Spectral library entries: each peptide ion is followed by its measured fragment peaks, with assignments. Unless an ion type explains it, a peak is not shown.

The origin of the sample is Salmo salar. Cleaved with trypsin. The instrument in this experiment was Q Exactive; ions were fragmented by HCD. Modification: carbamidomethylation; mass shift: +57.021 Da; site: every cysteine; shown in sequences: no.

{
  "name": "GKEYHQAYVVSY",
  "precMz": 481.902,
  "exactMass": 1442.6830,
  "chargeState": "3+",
  "peakList": [[101.071,5.6,"Q immonium"],[110.072,13.2,"H immonium"],[136.076,100.0,"Y immonium"],[182.081,71.3,"y1"],[186.124,5.2,"b2"],[187.108,4.7,"int VS"],[251.104,8.5,"y2-H2O"],[269.113,34.2,"y2"],[372.180,5.5,"b6^2"],[407.696,7.7,"b7^2"],[475.229,11.4,"y8-NH3^2"],[489.225,11.6,"b8^2"],[538.760,5.1,"b9^2"],[814.376,5.6,"b7"],[977.440,5.6,"b8"]]
}
ID confidence: 99%

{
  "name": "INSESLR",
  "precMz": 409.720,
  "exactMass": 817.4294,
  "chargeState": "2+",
  "peakList": [[158.092,7.1,"y1-NH3"],[173.129,7.4,"int SL-CO"],[175.118,37.5,"y1"],[183.112,24.2,"int SL-H2O"],[189.086,4.3,"int SE-CO"],[200.138,13.5,"a2"],[201.123,5.9,"int SL"],[202.082,4.2,"int NS"],[211.106,23.5,"b2-NH3"],[217.081,4.8,"int SE"],[228.133,18.6,"b2"],[271.176,9.8,"y2-NH3"],[286.102,4.9,"int SES-H2O"],[288.202,7.5,"y2"],[304.115,5.3,"int SES"],[358.207,6.8,"y3-NH3"],[375.233,41.6,"y3"],[504.273,15.3,"y4"],[574.278,6.6,"y5-NH3"],[591.307,100.0,"y5"],[687.335,13.8,"y6-H2O"],[688.324,41.6,"y6-NH3"],[705.349,80.4,"y6"]]
}
ID confidence: 99%